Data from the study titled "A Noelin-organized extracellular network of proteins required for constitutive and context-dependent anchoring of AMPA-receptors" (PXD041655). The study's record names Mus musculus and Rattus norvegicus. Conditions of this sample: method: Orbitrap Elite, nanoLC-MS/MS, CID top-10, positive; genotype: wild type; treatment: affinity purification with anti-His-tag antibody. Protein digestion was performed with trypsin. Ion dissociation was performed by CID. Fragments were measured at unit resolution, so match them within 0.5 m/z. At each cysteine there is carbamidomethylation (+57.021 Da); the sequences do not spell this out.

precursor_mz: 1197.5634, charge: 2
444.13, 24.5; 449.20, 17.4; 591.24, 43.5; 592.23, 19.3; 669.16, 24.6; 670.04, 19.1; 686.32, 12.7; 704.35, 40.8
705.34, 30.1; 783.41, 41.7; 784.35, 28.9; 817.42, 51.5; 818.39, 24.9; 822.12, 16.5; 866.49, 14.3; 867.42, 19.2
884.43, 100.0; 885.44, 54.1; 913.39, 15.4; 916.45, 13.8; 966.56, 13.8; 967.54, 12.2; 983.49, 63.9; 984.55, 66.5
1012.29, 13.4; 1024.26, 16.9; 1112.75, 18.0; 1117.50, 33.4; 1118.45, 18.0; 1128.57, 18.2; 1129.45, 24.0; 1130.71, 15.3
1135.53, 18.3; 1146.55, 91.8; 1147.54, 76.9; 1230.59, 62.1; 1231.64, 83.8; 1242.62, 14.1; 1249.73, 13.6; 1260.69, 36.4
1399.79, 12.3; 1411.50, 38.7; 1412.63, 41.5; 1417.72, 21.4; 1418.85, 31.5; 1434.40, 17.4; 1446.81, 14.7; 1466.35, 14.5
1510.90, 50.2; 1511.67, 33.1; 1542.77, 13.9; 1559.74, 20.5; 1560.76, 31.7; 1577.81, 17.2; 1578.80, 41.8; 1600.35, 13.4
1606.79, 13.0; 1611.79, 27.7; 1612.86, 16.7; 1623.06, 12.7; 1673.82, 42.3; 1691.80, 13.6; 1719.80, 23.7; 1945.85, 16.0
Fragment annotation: 444.13 b5, 449.20 y5, 591.24 b6, 592.23 b6 isotope, 686.32 b7-H2O, 704.35 b7, 783.41 y8, 817.42 b8, 818.39 b8 isotope, 866.49 y9-H2O, 867.42 y9-NH3, 884.43 y9, 885.44 y9 isotope, 966.56 y10-NH3, 983.49 y10, 1117.50 b11-H2O, 1118.45 b11-H2O isotope, 1128.57 y11-H2O, 1129.45 y11-NH3, 1135.53 b11, 1146.55 y11, 1147.54 y11 isotope, 1230.59 b12-H2O, 1242.62 y12-NH3, 1399.79 y14-H2O, 1417.72 y14, 1559.74 y15-H2O, 1560.76 y15-NH3, 1577.81 y15, 1611.79 b15, 1612.86 b15 isotope, 1673.82 y16-NH3, 1945.85 b18
Best match: (+27.99)-SAGEAFIICGTLYVTNGYSGGTK, probability 85%
Mods: formylation on the N-terminus
Calculated monoisotopic mass: 2393.1209 Da
Precursor mass error: -3.6 ppm
Backbone bonds with an ion: 11 of 22
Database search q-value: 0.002
Observed mass: 2393.112 Da